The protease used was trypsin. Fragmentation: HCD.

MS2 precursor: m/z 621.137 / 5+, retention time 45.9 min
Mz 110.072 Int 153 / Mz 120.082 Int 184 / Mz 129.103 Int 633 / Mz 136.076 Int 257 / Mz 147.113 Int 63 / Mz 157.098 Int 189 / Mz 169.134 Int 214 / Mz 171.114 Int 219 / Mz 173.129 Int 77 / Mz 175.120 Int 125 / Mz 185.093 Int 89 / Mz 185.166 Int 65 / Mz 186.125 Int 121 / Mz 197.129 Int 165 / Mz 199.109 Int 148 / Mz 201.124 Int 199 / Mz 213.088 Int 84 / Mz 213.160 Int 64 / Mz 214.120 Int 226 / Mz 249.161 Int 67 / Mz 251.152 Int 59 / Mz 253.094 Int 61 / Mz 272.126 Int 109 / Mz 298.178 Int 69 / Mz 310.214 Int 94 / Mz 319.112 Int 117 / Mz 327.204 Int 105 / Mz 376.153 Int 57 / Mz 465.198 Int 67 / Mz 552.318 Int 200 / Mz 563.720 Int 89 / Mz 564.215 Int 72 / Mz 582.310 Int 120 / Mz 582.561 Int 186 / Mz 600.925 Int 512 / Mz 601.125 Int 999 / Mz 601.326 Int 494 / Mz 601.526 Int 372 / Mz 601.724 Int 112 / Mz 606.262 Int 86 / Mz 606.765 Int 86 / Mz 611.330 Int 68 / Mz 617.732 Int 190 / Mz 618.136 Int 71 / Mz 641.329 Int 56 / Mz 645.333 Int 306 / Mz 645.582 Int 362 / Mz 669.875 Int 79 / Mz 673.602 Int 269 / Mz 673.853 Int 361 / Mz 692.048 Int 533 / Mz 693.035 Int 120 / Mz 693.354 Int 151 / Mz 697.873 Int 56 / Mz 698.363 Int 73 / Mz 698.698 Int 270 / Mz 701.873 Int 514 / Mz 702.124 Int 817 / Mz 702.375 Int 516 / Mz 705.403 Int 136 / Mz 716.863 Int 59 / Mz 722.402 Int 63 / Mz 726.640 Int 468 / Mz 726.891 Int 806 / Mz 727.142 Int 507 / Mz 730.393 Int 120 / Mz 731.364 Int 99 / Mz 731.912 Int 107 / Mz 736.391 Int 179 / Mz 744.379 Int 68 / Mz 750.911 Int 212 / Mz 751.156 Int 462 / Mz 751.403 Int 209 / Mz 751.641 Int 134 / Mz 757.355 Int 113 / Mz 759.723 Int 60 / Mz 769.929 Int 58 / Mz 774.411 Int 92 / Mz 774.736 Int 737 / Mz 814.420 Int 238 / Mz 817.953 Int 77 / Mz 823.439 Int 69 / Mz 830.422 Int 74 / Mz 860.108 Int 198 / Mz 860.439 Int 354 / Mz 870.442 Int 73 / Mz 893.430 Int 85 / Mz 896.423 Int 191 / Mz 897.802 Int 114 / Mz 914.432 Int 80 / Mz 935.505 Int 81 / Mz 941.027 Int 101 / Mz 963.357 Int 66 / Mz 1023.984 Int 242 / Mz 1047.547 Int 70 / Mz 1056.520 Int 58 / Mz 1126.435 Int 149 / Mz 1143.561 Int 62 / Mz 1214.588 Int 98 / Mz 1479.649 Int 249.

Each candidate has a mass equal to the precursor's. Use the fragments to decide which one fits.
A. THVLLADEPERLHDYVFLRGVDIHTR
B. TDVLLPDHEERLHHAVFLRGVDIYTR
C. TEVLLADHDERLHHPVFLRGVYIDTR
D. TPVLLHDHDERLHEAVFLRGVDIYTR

Choose D, TPVLLHDHDERLHEAVFLRGVDIYTR.

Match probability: 99%
Annotated peaks: 601.125 y(25)^5 isotope, 692.048 y(17)+++, 600.925 y(25)^5, 601.326 y(25)^5 2nd isotope, 601.526 y(25)^5 3rd isotope, 860.439 y(21)+++ isotope, 136.076 Imm-Y, 814.420 y(20)+++, 171.114 a(2), 552.318 y(4), 860.108 y(21)+++, 617.732 prec-NH3^5, 120.082 Imm-F, 110.072 Imm-H, 199.109 b(2), 705.403 y(12)++, 175.120 y(1), 730.393 y(18)+++, 897.802 y(22)+++, 935.505 y(23)+++, 298.178 b(3), 823.439 y(7), 769.929 y(13)++